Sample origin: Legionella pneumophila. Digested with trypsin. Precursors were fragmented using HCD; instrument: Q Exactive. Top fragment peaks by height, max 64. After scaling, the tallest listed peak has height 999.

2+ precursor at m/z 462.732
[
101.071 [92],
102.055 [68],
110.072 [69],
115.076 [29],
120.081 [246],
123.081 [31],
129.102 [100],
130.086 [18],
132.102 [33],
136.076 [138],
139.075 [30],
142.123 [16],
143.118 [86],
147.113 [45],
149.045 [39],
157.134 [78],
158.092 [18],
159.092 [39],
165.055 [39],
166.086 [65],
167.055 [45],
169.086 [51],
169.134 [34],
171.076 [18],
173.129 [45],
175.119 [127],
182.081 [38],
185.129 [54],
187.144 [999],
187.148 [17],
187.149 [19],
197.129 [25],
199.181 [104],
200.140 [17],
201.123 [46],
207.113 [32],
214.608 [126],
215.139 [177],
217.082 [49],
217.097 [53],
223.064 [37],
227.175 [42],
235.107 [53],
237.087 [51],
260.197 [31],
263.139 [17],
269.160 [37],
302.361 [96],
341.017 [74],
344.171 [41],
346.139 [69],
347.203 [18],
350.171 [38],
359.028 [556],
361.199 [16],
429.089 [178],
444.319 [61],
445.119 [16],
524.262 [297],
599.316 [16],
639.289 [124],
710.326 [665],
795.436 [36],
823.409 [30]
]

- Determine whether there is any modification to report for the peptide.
  Negative.

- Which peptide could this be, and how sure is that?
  {"TLADYWR": "near certain"}

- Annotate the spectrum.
  * 136.076 = imm. Y
* 157.134 = int LA-CO
* 158.092 = y1-NH3
* 159.092 = imm. W
* 175.119 = y1
* 185.129 = int LA
* 187.144 = a2
* 197.129 = b2-H2O
* 215.139 = b2
* 344.171 = y2-NH3
* 361.199 = y2
* 524.262 = y3
* 639.289 = y4
* 710.326 = y5
* 823.409 = y6

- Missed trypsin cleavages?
  Zero missed sites.

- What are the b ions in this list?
  b2.